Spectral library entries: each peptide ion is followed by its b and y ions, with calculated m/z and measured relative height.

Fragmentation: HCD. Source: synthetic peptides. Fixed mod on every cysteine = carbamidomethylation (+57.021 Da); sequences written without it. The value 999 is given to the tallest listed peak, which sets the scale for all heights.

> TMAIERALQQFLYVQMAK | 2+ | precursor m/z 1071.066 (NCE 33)
BEGIN PEAKS
147.11 ; intensité 347 y1
218.15 ; intensité 600 y2
233.10 ; intensité 152 b2
304.13 ; intensité 225 b3
349.19 ; intensité 730 y3
417.22 ; intensité 66 b4
477.25 ; intensité 643 y4
507.77 ; intensité 131 b9++
571.80 ; intensité 999 b10++
576.32 ; intensité 592 y5
645.34 ; intensité 757 b11++
701.88 ; intensité 377 b12++
702.36 ; intensité 439 b6
739.38 ; intensité 459 y6
773.40 ; intensité 60 b7
783.41 ; intensité 262 b13++
798.44 ; intensité 67 y13++
852.46 ; intensité 158 y7
886.48 ; intensité 323 b8
962.49 ; intensité 46 b16++
999.53 ; intensité 113 y8
1014.54 ; intensité 441 b9
1142.60 ; intensité 347 b10
1255.65 ; intensité 66 y10
1289.67 ; intensité 442 b11
1402.75 ; intensité 599 b12
1565.81 ; intensité 270 b13
1664.88 ; intensité 166 b14
END PEAKS

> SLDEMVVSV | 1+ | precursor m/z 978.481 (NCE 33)
BEGIN PEAKS
118.09 ; intensité 23 y1
201.12 ; intensité 314 b2
205.12 ; intensité 146 y2
316.15 ; intensité 773 b3
445.19 ; intensité 999 b4
576.23 ; intensité 625 b5
675.30 ; intensité 301 b6
END PEAKS

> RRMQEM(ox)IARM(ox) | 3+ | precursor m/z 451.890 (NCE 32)
BEGIN PEAKS
157.11 ; intensité 328 b2++
166.05 ; intensité 589 y1
222.63 ; intensité 102 b3++
253.64 ; intensité 79 y4++
286.66 ; intensité 145 b4++
322.15 ; intensité 198 y2
351.18 ; intensité 872 b5++
393.19 ; intensité 999 y3
424.70 ; intensité 377 b6++
444.25 ; intensité 474 b3
481.24 ; intensité 433 b7++
506.28 ; intensité 826 y4
516.76 ; intensité 431 b8++
572.31 ; intensité 334 b4
653.31 ; intensité 143 y5
END PEAKS

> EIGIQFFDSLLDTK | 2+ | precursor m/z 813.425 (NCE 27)
BEGIN PEAKS
147.11 ; intensité 53 y1
243.13 ; intensité 205 b2
248.16 ; intensité 239 y2
300.16 ; intensité 555 b3
363.19 ; intensité 283 y3
413.24 ; intensité 185 b4
469.75 ; intensité 15 y8++
476.27 ; intensité 185 y4
541.30 ; intensité 89 b5
543.28 ; intensité 5 y9++
589.36 ; intensité 76 y5
607.31 ; intensité 129 y10++
663.85 ; intensité 28 y11++
676.39 ; intensité 210 y6
688.37 ; intensité 52 b6
692.36 ; intensité 29 y12++
748.90 ; intensité 36 y13++
791.41 ; intensité 344 y7
835.43 ; intensité 17 b7
938.48 ; intensité 646 y8
950.46 ; intensité 13 b8
1037.49 ; intensité 7 b9
1085.55 ; intensité 999 y9
1150.58 ; intensité 13 b10
1213.61 ; intensité 813 y10
1263.66 ; intensité 11 b11
1326.69 ; intensité 48 y11
1378.69 ; intensité 10 b12
1383.72 ; intensité 344 y12
END PEAKS

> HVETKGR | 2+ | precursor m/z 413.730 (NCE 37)
BEGIN PEAKS
175.12 ; intensité 999 y1
237.13 ; intensité 230 b2
360.24 ; intensité 48 y3
461.28 ; intensité 154 y4
590.33 ; intensité 558 y5
689.39 ; intensité 423 y6
END PEAKS

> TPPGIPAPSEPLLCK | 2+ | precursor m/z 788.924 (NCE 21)
BEGIN PEAKS
147.11 ; intensité 14 y1
199.11 ; intensité 139 b2
296.16 ; intensité 14 b3
307.14 ; intensité 39 y2
353.18 ; intensité 50 b4
420.23 ; intensité 10 y3
466.27 ; intensité 878 b5
472.25 ; intensité 3 y8++
556.29 ; intensité 41 y10++
563.32 ; intensité 9 b6
612.84 ; intensité 7 y11++
630.36 ; intensité 54 y5
634.36 ; intensité 52 b7
689.87 ; intensité 338 y13++
731.41 ; intensité 3 b8
738.40 ; intensité 245 y14++
759.41 ; intensité 5 y6
846.44 ; intensité 7 y7
943.49 ; intensité 78 y8
947.48 ; intensité 30 b10
1014.53 ; intensité 19 y9
1111.58 ; intensité 999 y10
1157.62 ; intensité 9 b12
1224.67 ; intensité 10 y11
1270.70 ; intensité 24 b13
1281.69 ; intensité 22 y12
1378.74 ; intensité 183 y13
1430.73 ; intensité 7 b14
END PEAKS

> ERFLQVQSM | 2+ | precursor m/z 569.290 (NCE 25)
BEGIN PEAKS
150.06 ; intensité 270 y1
237.09 ; intensité 782 y2
286.15 ; intensité 51 b2
337.68 ; intensité 119 b5++
365.15 ; intensité 151 y3
387.22 ; intensité 106 b6++
451.25 ; intensité 111 b7++
464.22 ; intensité 47 y4
494.76 ; intensité 173 b8++
546.30 ; intensité 188 b4
592.28 ; intensité 32 y5
674.36 ; intensité 595 b5
773.43 ; intensité 661 b6
901.49 ; intensité 999 b7
988.52 ; intensité 179 b8
END PEAKS

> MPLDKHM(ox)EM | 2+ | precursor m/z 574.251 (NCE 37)
BEGIN PEAKS
150.06 ; intensité 314 y1
229.10 ; intensité 136 b2
342.18 ; intensité 306 b3
426.14 ; intensité 223 y3
435.20 ; intensité 68 b7++
457.21 ; intensité 144 b4
460.20 ; intensité 141 y7++
508.73 ; intensité 835 y8++
563.20 ; intensité 999 y4
691.29 ; intensité 335 y5
722.37 ; intensité 160 b6
806.32 ; intensité 744 y6
919.40 ; intensité 658 y7
1016.45 ; intensité 412 y8
END PEAKS

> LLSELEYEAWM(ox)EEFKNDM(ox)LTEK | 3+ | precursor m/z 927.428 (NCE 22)
BEGIN PEAKS
147.11 ; intensité 13 y1
227.18 ; intensité 678 b2
276.16 ; intensité 16 y2
314.21 ; intensité 145 b3
377.20 ; intensité 24 y3
443.25 ; intensité 259 b4
490.29 ; intensité 8 y4
497.75 ; intensité 25 y8++
556.33 ; intensité 170 b5
571.28 ; intensité 28 y9++
635.80 ; intensité 22 y10++
637.32 ; intensité 31 y5
685.38 ; intensité 144 b6
700.32 ; intensité 46 y11++
752.35 ; intensité 10 y6
773.84 ; intensité 90 y12++
848.44 ; intensité 57 b7
866.39 ; intensité 35 y7
866.88 ; intensité 182 y13++
902.40 ; intensité 271 y14++
966.92 ; intensité 305 y15++
977.48 ; intensité 38 b8
994.49 ; intensité 11 y8
1048.45 ; intensité 567 y16++
1072.48 ; intensité 8 b17++
1112.97 ; intensité 595 y17++
1141.56 ; intensité 11 y9
1169.52 ; intensité 336 y18++
1202.54 ; intensité 19 b19++
1234.04 ; intensité 131 y19++
1270.60 ; intensité 13 y10
1277.55 ; intensité 999 y20++
1334.10 ; intensité 54 y21++
1381.63 ; intensité 8 b11
END PEAKS

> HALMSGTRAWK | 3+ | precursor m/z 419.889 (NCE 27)
BEGIN PEAKS
147.11 ; intensité 679 y1
209.10 ; intensité 999 b2
322.19 ; intensité 501 b3
333.19 ; intensité 127 y2
359.70 ; intensité 71 y6++
403.22 ; intensité 230 y7++
427.72 ; intensité 296 b8++
453.23 ; intensité 229 b4
463.24 ; intensité 370 b9++
468.74 ; intensité 568 y8++
525.28 ; intensité 798 y9++
556.28 ; intensité 578 b10++
560.80 ; intensité 976 y10++
597.28 ; intensité 71 b6
661.38 ; intensité 127 y5
718.40 ; intensité 275 y6
805.43 ; intensité 693 y7
925.47 ; intensité 98 b9
936.47 ; intensité 356 y8
END PEAKS

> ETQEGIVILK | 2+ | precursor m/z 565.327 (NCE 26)
BEGIN PEAKS
147.11 ; intensité 256 y1
231.10 ; intensité 111 b2
260.20 ; intensité 345 y2
359.16 ; intensité 49 b3
373.28 ; intensité 342 y3
450.28 ; intensité 198 y8++
472.35 ; intensité 575 y4
488.20 ; intensité 35 b4
500.81 ; intensité 121 y9++
545.22 ; intensité 8 b5
585.43 ; intensité 112 y5
642.45 ; intensité 999 y6
658.30 ; intensité 21 b6
757.37 ; intensité 28 b7
771.50 ; intensité 810 y7
870.46 ; intensité 24 b8
899.56 ; intensité 349 y8
983.54 ; intensité 16 b9
1000.60 ; intensité 22 y9
END PEAKS

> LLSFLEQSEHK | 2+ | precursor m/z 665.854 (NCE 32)
BEGIN PEAKS
147.11 ; intensité 76 y1
227.18 ; intensité 604 b2
284.17 ; intensité 299 y2
314.21 ; intensité 220 b3
379.18 ; intensité 7 y6++
413.21 ; intensité 66 y3
435.72 ; intensité 122 y7++
461.28 ; intensité 75 b4
500.25 ; intensité 230 y4
509.25 ; intensité 122 y8++
552.77 ; intensité 350 y9++
574.36 ; intensité 14 b5
592.80 ; intensité 5 b10++
609.31 ; intensité 122 y10++
628.30 ; intensité 221 y5
703.40 ; intensité 5 b6
757.35 ; intensité 549 y6
870.43 ; intensité 538 y7
1017.50 ; intensité 276 y8
1104.53 ; intensité 999 y9
1184.59 ; intensité 7 b10
1217.62 ; intensité 51 y10
END PEAKS

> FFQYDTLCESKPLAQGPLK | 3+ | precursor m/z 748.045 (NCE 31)
BEGIN PEAKS
147.11 ; intensité 120 y1
260.20 ; intensité 26 y2
295.14 ; intensité 386 b2
357.25 ; intensité 151 y3
412.26 ; intensité 82 y8++
414.27 ; intensité 352 y4
423.20 ; intensité 212 b3
476.30 ; intensité 18 y9++
519.82 ; intensité 26 y10++
542.33 ; intensité 113 y5
584.34 ; intensité 26 y11++
586.27 ; intensité 100 b4
613.37 ; intensité 196 y6
664.36 ; intensité 301 y12++
701.29 ; intensité 9 b5
720.90 ; intensité 179 y13++
726.45 ; intensité 53 y7
771.42 ; intensité 260 y14++
802.34 ; intensité 14 b6
823.50 ; intensité 999 y8
828.93 ; intensité 350 y15++
910.47 ; intensité 620 y16++
951.60 ; intensité 110 y9
974.50 ; intensité 254 y17++
1038.63 ; intensité 235 y10
1048.03 ; intensité 59 y18++
1048.51 ; intensité 53 b18++
1167.67 ; intensité 132 y11
1327.70 ; intensité 209 y12
1440.79 ; intensité 53 y13
1656.86 ; intensité 28 y15
1819.93 ; intensité 5 y16
END PEAKS